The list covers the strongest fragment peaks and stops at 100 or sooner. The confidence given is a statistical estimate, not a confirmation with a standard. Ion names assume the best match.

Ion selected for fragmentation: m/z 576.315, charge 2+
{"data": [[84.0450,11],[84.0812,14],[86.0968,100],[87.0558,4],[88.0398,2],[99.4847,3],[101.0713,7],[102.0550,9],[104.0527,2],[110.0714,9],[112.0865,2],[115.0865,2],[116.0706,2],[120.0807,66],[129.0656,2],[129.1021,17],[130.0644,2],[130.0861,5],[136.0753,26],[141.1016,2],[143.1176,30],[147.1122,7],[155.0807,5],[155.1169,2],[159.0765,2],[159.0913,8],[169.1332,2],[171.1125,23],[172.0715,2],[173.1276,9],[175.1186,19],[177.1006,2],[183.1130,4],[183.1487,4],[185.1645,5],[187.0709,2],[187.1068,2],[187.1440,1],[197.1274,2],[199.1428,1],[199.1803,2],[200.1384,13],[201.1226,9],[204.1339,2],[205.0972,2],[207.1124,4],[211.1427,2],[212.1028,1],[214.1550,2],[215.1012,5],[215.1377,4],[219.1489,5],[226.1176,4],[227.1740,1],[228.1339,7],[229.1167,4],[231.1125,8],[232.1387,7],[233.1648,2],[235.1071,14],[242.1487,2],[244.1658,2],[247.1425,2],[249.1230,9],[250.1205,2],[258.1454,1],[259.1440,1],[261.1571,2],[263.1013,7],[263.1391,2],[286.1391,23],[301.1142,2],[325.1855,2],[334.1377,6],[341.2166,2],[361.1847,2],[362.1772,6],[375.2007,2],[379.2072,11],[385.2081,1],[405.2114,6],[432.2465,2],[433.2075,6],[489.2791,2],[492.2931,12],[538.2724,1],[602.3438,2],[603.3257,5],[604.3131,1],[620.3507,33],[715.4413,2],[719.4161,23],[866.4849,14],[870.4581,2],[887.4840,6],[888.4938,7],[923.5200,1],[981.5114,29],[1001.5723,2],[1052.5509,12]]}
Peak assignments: {"175.1186": "y1 +R", "232.1387": "y2 +G", "379.2072": "y3 +F", "492.2931": "y4 +I", "620.3507": "y5 +Q", "719.4161": "y6 +V", "866.4849": "y7 +F", "981.5114": "y8 +D", "1052.5509": "y9 +A", "171.1125": "b2 +VA", "286.1391": "b3 +D", "433.2075": "b4 +F", "362.1772": "y3-NH3", "603.3257": "y5-NH3", "143.1176": "a2", "258.1454": "a3", "405.2114": "a4", "159.0765": "int(AD-CO)", "177.1006": "int(FG-CO)", "187.0709": "int(AD)", "200.1384": "int(VQ-CO)", "205.0972": "int(FG)", "214.1550": "int(QI-CO)", "219.1489": "int(FV-CO)", "228.1339": "int(VQ)", "233.1648": "int(IF-CO)", "235.1071": "int(DF-CO)", "242.1487": "int(QI)", "247.1425": "int(FV)", "261.1571": "int(IF)", "263.1013": "int(DF)", "334.1377": "int(ADF)", "341.2166": "int(VQI)", "375.2007": "int(FVQ)", "84.0450": "imm. Q-NH3", "86.0968": "imm. L/I", "88.0398": "imm. D", "101.0713": "imm. Q", "112.0865": "imm. R-NH3", "120.0807": "imm. F"}
Best candidate: VADFVQIFGR
Reliability: 0.99
Other candidates: none close
Monoisotopic mass: 1150.6135 Da; Intensity explained: 67%; Bond coverage: 9 of 9; Species: Phaeodactylum tricornutum; Order not shown by the fragments: none

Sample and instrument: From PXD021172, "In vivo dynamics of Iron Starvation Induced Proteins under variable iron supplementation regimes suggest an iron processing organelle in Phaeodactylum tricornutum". The sample is from Phaeodactylum tricornutum. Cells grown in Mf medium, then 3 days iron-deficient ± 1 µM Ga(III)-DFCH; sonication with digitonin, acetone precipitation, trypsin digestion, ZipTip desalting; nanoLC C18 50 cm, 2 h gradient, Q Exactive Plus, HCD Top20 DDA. Experimental condition: material: cells. Digested with trypsin. The mass spectrometer used for acquisition was Q Exactive Plus.